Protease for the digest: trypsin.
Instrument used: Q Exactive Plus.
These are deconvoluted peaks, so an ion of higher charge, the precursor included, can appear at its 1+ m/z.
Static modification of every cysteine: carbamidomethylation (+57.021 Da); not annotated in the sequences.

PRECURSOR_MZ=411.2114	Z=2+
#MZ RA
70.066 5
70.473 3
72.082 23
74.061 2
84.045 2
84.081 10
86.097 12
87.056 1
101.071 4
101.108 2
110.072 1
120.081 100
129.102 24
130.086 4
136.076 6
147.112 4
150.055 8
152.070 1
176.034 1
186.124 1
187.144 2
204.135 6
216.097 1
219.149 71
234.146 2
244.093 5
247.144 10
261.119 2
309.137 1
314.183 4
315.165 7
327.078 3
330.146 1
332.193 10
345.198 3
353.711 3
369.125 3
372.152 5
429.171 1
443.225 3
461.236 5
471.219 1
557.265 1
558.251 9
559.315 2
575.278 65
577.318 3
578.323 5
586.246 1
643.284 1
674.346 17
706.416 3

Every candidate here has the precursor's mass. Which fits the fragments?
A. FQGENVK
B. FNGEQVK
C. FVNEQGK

C

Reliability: high, 99%
Peak identities: 147.112 = y1+ | 204.135 = y2+ | 332.193 = y3+ | 461.236 = y4+ | 575.278 = y5+ | 674.346 = y6+ | 247.144 = b2+ | 129.102 = y1-H2O+ | 130.086 = y1-NH3+ | 186.124 = y2-H2O+ | 314.183 = y3-H2O+ | 315.165 = y3-NH3+ | 443.225 = y4-H2O+ | 557.265 = y5-H2O+ | 558.251 = y5-NH3+ | 219.149 = a2+ | 216.097 = internal-NE-CO | 244.093 = internal-NE | 372.152 = internal-NEQ | 429.171 = internal-NEQG | 471.219 = internal-VNEQ | 72.082 = imm V | 84.045 = imm E-H2O | 84.081 = imm K-NH3 | 87.056 = imm N | 101.071 = imm Q | 101.108 = imm K | 120.081 = imm F